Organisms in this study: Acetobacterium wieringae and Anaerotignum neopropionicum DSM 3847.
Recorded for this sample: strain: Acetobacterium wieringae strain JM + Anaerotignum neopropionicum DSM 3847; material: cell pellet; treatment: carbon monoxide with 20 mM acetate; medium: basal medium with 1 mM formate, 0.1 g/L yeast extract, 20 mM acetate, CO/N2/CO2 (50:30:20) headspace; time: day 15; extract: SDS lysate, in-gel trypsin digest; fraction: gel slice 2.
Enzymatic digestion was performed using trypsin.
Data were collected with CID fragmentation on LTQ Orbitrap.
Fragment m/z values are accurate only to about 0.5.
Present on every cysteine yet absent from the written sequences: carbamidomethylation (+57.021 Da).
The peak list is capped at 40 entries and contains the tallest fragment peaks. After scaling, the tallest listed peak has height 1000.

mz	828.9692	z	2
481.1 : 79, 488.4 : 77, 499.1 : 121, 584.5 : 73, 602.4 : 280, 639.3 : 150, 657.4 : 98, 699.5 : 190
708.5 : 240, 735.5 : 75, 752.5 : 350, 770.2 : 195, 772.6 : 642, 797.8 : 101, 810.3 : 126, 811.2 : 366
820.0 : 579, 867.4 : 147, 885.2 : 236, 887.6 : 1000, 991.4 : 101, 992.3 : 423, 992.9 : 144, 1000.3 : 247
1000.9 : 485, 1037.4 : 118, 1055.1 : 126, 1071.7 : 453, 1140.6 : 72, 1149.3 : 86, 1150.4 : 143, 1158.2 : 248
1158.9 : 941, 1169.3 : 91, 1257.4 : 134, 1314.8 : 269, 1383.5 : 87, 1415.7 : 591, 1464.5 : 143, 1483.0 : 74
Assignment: IQTGVSAIDGLNTLVR (prob. 0.99)
Mods: none
Molecular formula: C71H125N21O24
Calculated monoisotopic mass: 1655.9206 Da
Mass error: +1.9 ppm
Cleavages seen: 11 of 15
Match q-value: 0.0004
Protein's organism: Anaerotignum neopropionicum
Observed mass: 1655.924 Da
Peptide ends: one end was not made by the enzyme
Residues whose order the peaks leave open: I1-Q2, G4-V5, G10-L11, T13-L14
Matched peaks: 481.1 b5-H2O | 488.4 y4 | 499.1 b5 | 584.5 y5-H2O | 602.4 y5 | 639.3 b7-H2O | 657.4 b7 | 699.5 y14-H2O^2 | 708.5 y14^2 | 752.5 b8-H2O | 772.6 y7 | 820.0 prec-H2O^2 | 867.4 b9-H2O | 887.6 y8 | 1000.9 y9 | 1071.7 y10 | 1140.6 y11-H2O | 1158.9 y11 | 1314.8 y13 | 1383.5 b14 | 1415.7 y14 | 1483.0 b15